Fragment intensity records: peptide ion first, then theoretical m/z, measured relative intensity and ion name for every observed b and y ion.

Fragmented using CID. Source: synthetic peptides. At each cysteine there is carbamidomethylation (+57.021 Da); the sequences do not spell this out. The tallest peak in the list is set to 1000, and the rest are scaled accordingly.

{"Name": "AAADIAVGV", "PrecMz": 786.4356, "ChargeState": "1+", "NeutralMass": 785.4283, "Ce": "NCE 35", "mz_values": [274.176, 329.146, 345.213, 442.230, 458.297, 513.267, 573.324, 612.335, 644.361, 669.357, 715.398], "intensity_values": [3, 38, 7, 116, 11, 293, 7, 1000, 9, 292, 2], "ion": ["y3", "b4", "y4", "b5", "y5", "b6", "y6", "b7", "y7", "b8", "y8"]}

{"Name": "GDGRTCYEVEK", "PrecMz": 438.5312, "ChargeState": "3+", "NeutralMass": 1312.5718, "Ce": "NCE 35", "mz_values": [147.113, 173.056, 188.116, 193.593, 230.077, 244.117, 252.637, 276.155, 324.132, 334.169, 375.224, 386.178, 405.664, 414.184, 464.708, 470.185, 487.226, 504.266, 519.719, 542.758, 571.269, 584.240, 628.782, 647.257, 667.330, 810.320, 827.360, 928.408, 1038.431], "intensity_values": [33, 139, 3, 6, 3, 16, 7, 37, 124, 72, 153, 17, 114, 39, 35, 48, 32, 210, 11, 30, 1000, 38, 86, 29, 271, 6, 17, 13, 1], "ion": ["y1", "b2", "y3++", "b4++", "b3", "b5++", "y4++", "y2", "b6++", "y5++", "y3", "b4", "b7++", "y6++", "y7++", "b8++", "b5", "y4", "b9++", "y8++", "y9++", "b10++", "y10++", "b6", "y5", "b7", "y6", "y7", "b9"]}

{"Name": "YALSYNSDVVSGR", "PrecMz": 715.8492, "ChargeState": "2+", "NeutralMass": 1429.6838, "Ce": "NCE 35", "mz_values": [232.140, 235.108, 319.172, 348.192, 360.188, 417.209, 418.241, 435.224, 498.741, 517.309, 542.257, 598.799, 632.336, 634.318, 712.330, 719.368, 799.362, 833.411, 914.389, 996.474, 1013.457, 1083.506, 1112.526, 1196.591, 1199.558, 1256.579, 1267.628], "intensity_values": [47, 189, 355, 126, 1, 83, 367, 117, 67, 244, 26, 1000, 173, 72, 1, 25, 29, 808, 71, 731, 115, 950, 157, 225, 39, 9, 11], "ion": ["y2", "b2", "y3", "b3", "y7++", "y8++", "y4", "b4", "y9++", "y5", "y10++", "y11++", "y6", "y12++", "b6", "y7", "b7", "y8", "b8", "y9", "b9", "y10", "b10", "y11", "b11", "b12", "y12"]}

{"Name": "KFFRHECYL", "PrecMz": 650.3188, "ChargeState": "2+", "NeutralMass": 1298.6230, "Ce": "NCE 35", "mz_values": [276.171, 290.174, 295.165, 358.703, 361.152, 423.224, 423.239, 439.203, 455.196, 503.240, 512.737, 579.340, 584.771, 586.271, 716.399, 721.297, 845.442, 877.398, 1005.472, 1024.467, 1168.536, 1171.535], "intensity_values": [14, 18, 39, 13, 2, 20, 20, 17, 65, 285, 14, 103, 1000, 369, 143, 75, 240, 86, 12, 199, 3, 208], "ion": ["b2", "b4++", "y2", "b5++", "y5++", "b6++", "b3", "y6++", "y3", "b7++", "y7++", "b4", "b8++", "y8++", "b5", "y5", "b6", "y6", "b7", "y7", "b8", "y8"]}

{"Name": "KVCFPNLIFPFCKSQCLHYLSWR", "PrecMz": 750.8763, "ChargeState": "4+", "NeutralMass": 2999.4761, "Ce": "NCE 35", "mz_values": [228.171, 268.138, 281.161, 287.817, 325.512, 361.198, 378.855, 388.201, 421.541, 430.228, 431.222, 448.230, 450.552, 486.770, 487.764, 535.270, 546.594, 551.288, 560.305, 561.314, 567.779, 580.298, 595.617, 622.985, 627.968, 631.809, 632.323, 675.325, 676.328, 676.991, 682.365, 714.023, 714.685, 724.378, 739.372, 746.365, 759.709, 762.381, 790.394, 819.387, 822.745, 826.428, 851.758, 859.449, 861.437, 869.944, 871.768, 892.922, 925.112, 933.973, 941.448, 942.795, 958.134, 972.534, 974.521, 1013.989, 1014.982, 1070.531, 1071.524, 1119.602, 1134.551, 1139.060, 1220.592, 1233.614, 1262.610, 1307.148, 1349.642, 1363.723, 1413.689, 1436.698, 1477.737, 1523.754], "intensity_values": [8, 6, 6, 8, 27, 10, 10, 19, 10, 45, 67, 36, 14, 31, 21, 88, 32, 28, 46, 72, 26, 23, 25, 65, 487, 30, 22, 103, 59, 111, 40, 71, 52, 162, 211, 3, 18, 11, 12, 102, 143, 18, 44, 261, 97, 34, 33, 120, 206, 50, 1000, 526, 262, 202, 92, 38, 572, 40, 122, 126, 11, 17, 4, 88, 8, 8, 18, 4, 3, 1, 1, 3], "ion": ["b2", "b4++", "y4++", "y6+++", "y7+++", "y2", "y8+++", "b3", "y9+++", "b7++", "y6++", "y3", "y10+++", "b8++", "y7++", "b4", "y12+++", "b13+++", "b9++", "y4", "y8++", "b14+++", "y13+++", "b15+++", "y14+++", "y9++", "b5", "y10++", "b16+++", "y15+++", "b11++", "b17+++", "y16+++", "y5", "y11++", "b6", "b18+++", "b12++", "y18+++", "y12++", "y19+++", "b13++", "b20+++", "b7", "y6", "b14++", "y20+++", "y13++", "y21+++", "b15++", "y14++", "b22+++", "y22+++", "b8", "y7", "b16++", "y15++", "b17++", "y16++", "b9", "y8", "b18++", "b19++", "y19++", "y9", "y20++", "y10", "b11", "b22++", "y22++", "y11", "b12"]}

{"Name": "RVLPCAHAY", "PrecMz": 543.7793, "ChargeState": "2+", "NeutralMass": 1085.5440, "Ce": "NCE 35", "mz_values": [182.081, 231.111, 233.660, 253.118, 256.177, 311.126, 313.676, 349.194, 359.652, 369.261, 390.177, 416.195, 417.724, 453.242, 461.214, 465.729, 466.314, 621.245, 626.344, 697.381, 718.298, 831.382, 834.440, 905.477, 930.450], "intensity_values": [19, 1, 1, 31, 9, 1, 7, 6, 4, 140, 51, 1, 1000, 720, 17, 1, 14, 6, 63, 340, 104, 8, 83, 4, 7], "ion": ["y1", "y4++", "b4++", "y2", "b2", "y5++", "b5++", "b6++", "y6++", "b3", "y3", "y7++", "b7++", "b8++", "y4", "y8++", "b4", "y5", "b5", "b6", "y6", "y7", "b7", "b8", "y8"]}

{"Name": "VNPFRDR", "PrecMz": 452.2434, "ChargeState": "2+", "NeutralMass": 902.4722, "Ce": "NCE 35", "mz_values": [175.119, 214.119, 290.146, 297.161, 307.674, 311.171, 345.688, 365.188, 402.709, 446.247, 458.240, 593.315, 614.341, 690.368, 729.368, 804.411], "intensity_values": [423, 119, 44, 4, 1, 3, 1000, 6, 277, 4, 1, 13, 35, 196, 684, 6], "ion": ["y1", "b2", "y2", "y4++", "b5++", "b3", "y5++", "b6++", "y6++", "y3", "b4", "y4", "b5", "y5", "b6", "y6"]}

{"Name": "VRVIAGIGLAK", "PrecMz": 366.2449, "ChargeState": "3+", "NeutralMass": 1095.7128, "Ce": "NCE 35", "mz_values": [109.579, 128.592, 147.113, 166.121, 178.126, 194.631, 218.150, 234.668, 251.173, 256.177, 270.187, 279.684, 298.698, 315.203, 331.234, 355.240, 355.245, 371.745, 383.750, 388.255, 421.279, 440.292, 468.329, 475.811, 499.329, 501.340, 539.366, 558.361, 596.388, 629.398, 709.472, 766.493, 879.577], "intensity_values": [1, 1, 16, 3, 2, 42, 46, 79, 115, 209, 225, 158, 92, 170, 78, 534, 534, 2, 90, 1000, 17, 50, 169, 10, 13, 67, 159, 293, 286, 149, 26, 9, 1], "ion": ["y2++", "b2++", "y1", "y3++", "b3++", "y4++", "y2", "b4++", "y5++", "b2", "b5++", "y6++", "b6++", "y7++", "y3", "b7++", "b3", "y8++", "b8++", "y4", "y9++", "b9++", "b4", "b10++", "y10++", "y5", "b5", "y6", "b6", "y7", "b7", "b8", "b9"]}

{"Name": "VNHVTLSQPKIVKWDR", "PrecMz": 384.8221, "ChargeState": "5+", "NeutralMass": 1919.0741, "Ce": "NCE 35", "mz_values": [145.577, 175.119, 176.092, 202.112, 214.119, 235.134, 238.616, 290.146, 315.527, 332.692, 351.178, 352.198, 368.877, 376.208, 390.565, 406.572, 408.740, 439.594, 440.238, 476.225, 482.293, 488.764, 490.952, 521.314, 523.975, 544.319, 551.294, 552.812, 569.662, 582.661, 585.343, 604.320, 607.676, 609.354, 628.859, 658.888, 664.378, 685.401, 703.389, 722.935, 735.925, 751.410, 816.473, 879.468, 944.568, 1041.620], "intensity_values": [1, 89, 14, 5, 12, 48, 98, 60, 8, 4, 264, 53, 51, 6, 17, 14, 31, 18, 12, 360, 12, 16, 1000, 817, 434, 30, 52, 9, 20, 6, 37, 28, 3, 80, 281, 34, 21, 92, 15, 1, 28, 2, 16, 4, 1, 1], "ion": ["y2++", "y1", "b3++", "y4+++", "b2", "y5+++", "y3++", "y2", "y7+++", "b6++", "b3", "y5++", "b10+++", "b7++", "y9+++", "b11+++", "y6++", "b12+++", "b8++", "y3", "b13+++", "b9++", "y12+++", "y8++", "y13+++", "b14+++", "b5", "b10++", "y14+++", "b15+++", "y9++", "y4", "y15+++", "b11++", "y10++", "b12++", "b6", "y11++", "y5", "b13++", "y12++", "b7", "y6", "b8", "y7", "y8"]}

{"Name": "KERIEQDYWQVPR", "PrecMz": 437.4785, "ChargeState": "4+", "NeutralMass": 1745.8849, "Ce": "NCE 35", "mz_values": [136.589, 138.753, 175.119, 176.448, 186.124, 219.462, 250.153, 258.145, 264.169, 272.172, 343.193, 354.845, 371.240, 392.719, 414.246, 416.872, 424.724, 450.233, 459.558, 482.238, 492.581, 497.256, 499.299, 527.330, 531.764, 540.271, 546.267, 610.788, 624.804, 656.373, 685.378, 688.833, 738.367, 745.381, 784.431, 899.458, 1248.601], "intensity_values": [12, 1, 17, 2, 15, 1, 38, 3, 1, 303, 60, 8, 427, 7, 7, 1000, 20, 103, 447, 45, 197, 28, 328, 5, 612, 94, 12, 2, 303, 3, 16, 252, 22, 2, 1, 1, 1], "ion": ["y2++", "b3+++", "y1", "b4+++", "y3++", "b5+++", "y4++", "b2", "b4++", "y2", "y5++", "b8+++", "y3", "b6++", "b3", "b9+++", "y6++", "b7++", "b10+++", "y7++", "b11+++", "y11+++", "y4", "b4", "b8++", "y12+++", "y8++", "y9++", "b9++", "b5", "y5", "b10++", "b11++", "y11++", "b6", "b7", "b9"]}

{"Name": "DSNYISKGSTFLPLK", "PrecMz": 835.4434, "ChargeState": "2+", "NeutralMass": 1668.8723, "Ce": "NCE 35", "mz_values": [260.197, 317.109, 357.250, 403.245, 433.206, 470.334, 476.722, 480.173, 495.803, 527.246, 539.319, 593.257, 595.861, 617.402, 657.322, 677.392, 680.289, 718.450, 734.414, 762.391, 777.930, 805.482, 808.384, 862.503, 865.405, 952.437, 990.598, 1053.485, 1077.630, 1190.714, 1200.553, 1313.637, 1353.778, 1410.690, 1467.821, 1523.774], "intensity_values": [15, 83, 498, 4, 19, 109, 5, 319, 7, 6, 20, 102, 19, 58, 26, 93, 58, 74, 123, 16, 678, 100, 49, 693, 42, 54, 225, 31, 1000, 415, 61, 299, 43, 6, 3, 76], "ion": ["y2", "b3", "y3", "y7++", "b8++", "y4", "b9++", "b4", "y9++", "b10++", "y10++", "b5", "y11++", "y5", "b12++", "y12++", "b6", "y6", "y13++", "b14++", "y14++", "y7", "b7", "y8", "b8", "b9", "y9", "b10", "y10", "y11", "b11", "b12", "y12", "b13", "y13", "b14"]}

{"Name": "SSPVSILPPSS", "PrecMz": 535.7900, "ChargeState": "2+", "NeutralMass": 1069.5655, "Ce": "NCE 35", "mz_values": [175.071, 193.082, 272.124, 371.193, 387.187, 458.225, 500.271, 571.309, 613.356, 684.393, 700.388, 781.445, 799.456, 878.498, 896.509, 965.530, 983.541], "intensity_values": [30, 3, 37, 73, 1000, 113, 768, 382, 47, 822, 163, 11, 21, 4, 104, 6, 16], "ion": ["b2", "y2", "b3", "b4", "y4", "b5", "y5", "b6", "y6", "b7", "y7", "b8", "y8", "b9", "y9", "b10", "y10"]}

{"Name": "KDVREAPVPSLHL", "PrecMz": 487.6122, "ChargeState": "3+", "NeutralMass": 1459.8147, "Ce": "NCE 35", "mz_values": [172.102, 191.626, 235.142, 244.129, 250.153, 269.161, 283.668, 314.674, 333.203, 343.198, 350.193, 381.729, 382.245, 398.719, 417.248, 448.253, 469.277, 481.769, 496.780, 499.299, 540.296, 559.819, 566.330, 596.838, 609.354, 628.341, 665.367, 665.398, 666.867, 699.378, 762.451, 796.431, 833.488, 895.500, 962.531, 992.552, 1079.584, 1118.632, 1192.668], "intensity_values": [1, 1, 3, 16, 5, 119, 305, 20, 5, 4, 100, 49, 41, 149, 16, 828, 104, 29, 7, 10, 45, 7, 1000, 378, 100, 8, 199, 199, 407, 73, 68, 4, 8, 80, 3, 1, 3, 1, 1], "ion": ["b3++", "y3++", "y4++", "b2", "b4++", "y2", "y5++", "b5++", "y6++", "b3", "b6++", "y7++", "y3", "b7++", "y8++", "b8++", "y4", "y9++", "b9++", "b4", "b10++", "y10++", "y5", "b11++", "y11++", "b5", "b12++", "y6", "y12++", "b6", "y7", "b7", "y8", "b8", "y9", "b9", "b10", "y10", "b11"]}